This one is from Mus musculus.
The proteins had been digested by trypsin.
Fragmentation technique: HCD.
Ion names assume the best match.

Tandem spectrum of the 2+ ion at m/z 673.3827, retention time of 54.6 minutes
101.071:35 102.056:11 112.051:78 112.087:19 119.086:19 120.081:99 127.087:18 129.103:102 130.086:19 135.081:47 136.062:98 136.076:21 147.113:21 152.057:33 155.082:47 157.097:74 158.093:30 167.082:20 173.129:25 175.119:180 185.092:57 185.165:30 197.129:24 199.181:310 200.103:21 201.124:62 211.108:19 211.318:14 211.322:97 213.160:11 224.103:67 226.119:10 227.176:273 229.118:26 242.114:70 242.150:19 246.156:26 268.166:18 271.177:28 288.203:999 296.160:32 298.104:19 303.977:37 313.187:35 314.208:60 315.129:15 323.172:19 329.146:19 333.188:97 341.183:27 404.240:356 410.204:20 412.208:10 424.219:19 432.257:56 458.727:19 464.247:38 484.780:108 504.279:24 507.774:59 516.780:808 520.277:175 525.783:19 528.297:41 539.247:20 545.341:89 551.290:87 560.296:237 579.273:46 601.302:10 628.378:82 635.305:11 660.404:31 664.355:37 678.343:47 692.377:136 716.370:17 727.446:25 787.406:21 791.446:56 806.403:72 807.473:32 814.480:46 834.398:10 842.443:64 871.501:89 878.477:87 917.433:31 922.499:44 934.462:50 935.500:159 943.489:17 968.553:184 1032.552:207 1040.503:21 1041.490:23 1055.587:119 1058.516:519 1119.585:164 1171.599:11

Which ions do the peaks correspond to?
y1 +R	175.12
y2 +A	246.16
y3 +S	333.19
y4 +V	432.26
y5 +L	545.34
y6 +M(+15.99)	692.38
y7 +V	791.45
y8 +S	878.48
y9 +G	935.50
y10 +P	1032.55
y10^2	516.78
y11 +S	1119.59
y11^2	560.30
b2 +LL	227.18
b3 +S	314.21
y1-NH3	158.09
y6-CH4SO	628.38
y7-CH4SO	727.45
y8-CH4SO	814.48
y9-CH4SO	871.50
y10-CH4SO	968.55
y10-CH4SO^2	484.78
y10-H2O^2	507.77
y11-CH4SO	1055.59
y11-CH4SO^2	528.30
y11-H2O^2	551.29
a2	199.18
int(SPG-H2O)	224.10
int(SPG)	242.11
int(SPGS)	329.15
int(PGSV)	341.18
int(PGSVM(+15.99)L)	601.30
imm R-NH3	112.09

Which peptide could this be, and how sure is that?
LLSPGSVM(+15.99)LVSAR
How sure: 99%

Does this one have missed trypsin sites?
None.

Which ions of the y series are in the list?
y1, y2, y3, y4, y5, y6, y7, y8, y9, y10 and y11.

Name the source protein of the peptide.
Sepiapterin reductase (Spr, Q64105), residues 31 to 43.

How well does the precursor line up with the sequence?
Theoretical m/z 673.3790; mass error +5.4 ppm.